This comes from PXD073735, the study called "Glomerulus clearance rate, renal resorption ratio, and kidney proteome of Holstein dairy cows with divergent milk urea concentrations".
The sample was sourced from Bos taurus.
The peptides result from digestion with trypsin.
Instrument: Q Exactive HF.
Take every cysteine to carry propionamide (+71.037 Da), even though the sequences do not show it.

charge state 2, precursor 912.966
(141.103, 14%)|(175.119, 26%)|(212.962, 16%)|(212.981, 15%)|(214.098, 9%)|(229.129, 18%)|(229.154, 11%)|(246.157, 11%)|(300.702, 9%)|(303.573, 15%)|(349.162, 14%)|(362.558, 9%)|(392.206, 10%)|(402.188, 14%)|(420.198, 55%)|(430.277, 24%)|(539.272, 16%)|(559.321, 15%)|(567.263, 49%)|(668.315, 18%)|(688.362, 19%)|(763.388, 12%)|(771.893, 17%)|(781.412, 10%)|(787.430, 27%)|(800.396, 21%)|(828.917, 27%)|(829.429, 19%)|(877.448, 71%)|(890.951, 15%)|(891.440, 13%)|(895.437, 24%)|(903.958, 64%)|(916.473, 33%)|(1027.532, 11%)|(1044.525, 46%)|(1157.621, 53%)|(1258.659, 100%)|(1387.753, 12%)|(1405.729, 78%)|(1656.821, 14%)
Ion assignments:
- y1, 175.119
- y2, 246.157
- y4, 430.277
- y5, 559.321
- y6, 688.362
- y7, 787.430
- y8, 916.473
- y9, 1044.525
- y10, 1157.621
- y11, 1258.659
- y12, 1405.729
- y13++, 771.893
- y14++, 800.396
- y15, 1656.821
- y15++, 828.917
- y16++, 877.448
- b5, 420.198
- b6, 567.263
- b7, 668.315
- b8, 781.412
- y2-NH3, 229.129
- b5-H2O, 402.188
- b8-H2O, 763.388
- b9-H2O, 891.440
- a2, 141.103
- a5, 392.206
- a6, 539.272
- prec-H2O++, 903.958
- int PGGH, 349.162
Matches:
1) APGGHFTLQEVEEALAR (confidence 99%)
Intensity explained: 85% | Protein: Alanine--glyoxylate aminotransferase (AGXT, A7MBF1) | Residues: 151-167 | Observed mass: 1823.917 Da